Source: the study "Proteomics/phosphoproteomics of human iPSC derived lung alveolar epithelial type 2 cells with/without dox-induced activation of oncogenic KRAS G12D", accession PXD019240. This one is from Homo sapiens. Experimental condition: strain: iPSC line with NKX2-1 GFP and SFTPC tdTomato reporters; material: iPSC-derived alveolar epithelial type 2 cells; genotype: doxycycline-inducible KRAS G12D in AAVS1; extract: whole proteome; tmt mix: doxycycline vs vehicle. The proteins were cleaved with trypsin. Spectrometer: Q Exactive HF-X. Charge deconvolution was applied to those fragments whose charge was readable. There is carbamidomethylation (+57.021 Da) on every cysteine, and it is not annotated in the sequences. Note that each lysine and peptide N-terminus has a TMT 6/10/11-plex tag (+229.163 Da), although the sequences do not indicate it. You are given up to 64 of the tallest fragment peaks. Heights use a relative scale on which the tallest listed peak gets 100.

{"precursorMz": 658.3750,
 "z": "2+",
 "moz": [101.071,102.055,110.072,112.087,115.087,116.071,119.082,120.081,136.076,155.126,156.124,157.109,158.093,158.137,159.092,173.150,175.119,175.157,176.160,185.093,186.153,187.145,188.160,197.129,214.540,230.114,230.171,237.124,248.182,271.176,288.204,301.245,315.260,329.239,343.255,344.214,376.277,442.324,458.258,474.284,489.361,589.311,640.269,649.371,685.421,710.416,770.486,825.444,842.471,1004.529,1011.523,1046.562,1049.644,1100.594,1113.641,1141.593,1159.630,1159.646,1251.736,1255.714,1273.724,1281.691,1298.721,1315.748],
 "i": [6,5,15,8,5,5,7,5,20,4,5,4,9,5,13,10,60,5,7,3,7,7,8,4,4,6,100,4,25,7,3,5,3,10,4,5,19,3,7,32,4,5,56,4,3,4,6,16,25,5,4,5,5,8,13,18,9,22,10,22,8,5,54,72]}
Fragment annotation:
175.119 y1
288.204 y2
474.284 y3
589.311 y4
344.214 b1
458.258 b2
842.471 b5
157.109 y1-H2O
158.093 y1-NH3
271.176 y2-NH3
710.416 b4-NH3
825.444 b5-NH3
1011.523 b6-NH3
649.371 parent-H2O^2
1315.748 parent
112.087 Imm-R-NH3
159.092 Imm-W
230.171 tag ion
First choice: NNLRDWLR (99%)
Modified residues: only the fixed ones
Elemental formula: C55[13C]4H95N18[15N]O15
Monoisotopic mass: 1314.7360 Da
Explained intensity: 45%
Bonds covered: 6 of 7
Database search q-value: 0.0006
Precursor neutral mass: 1314.735 Da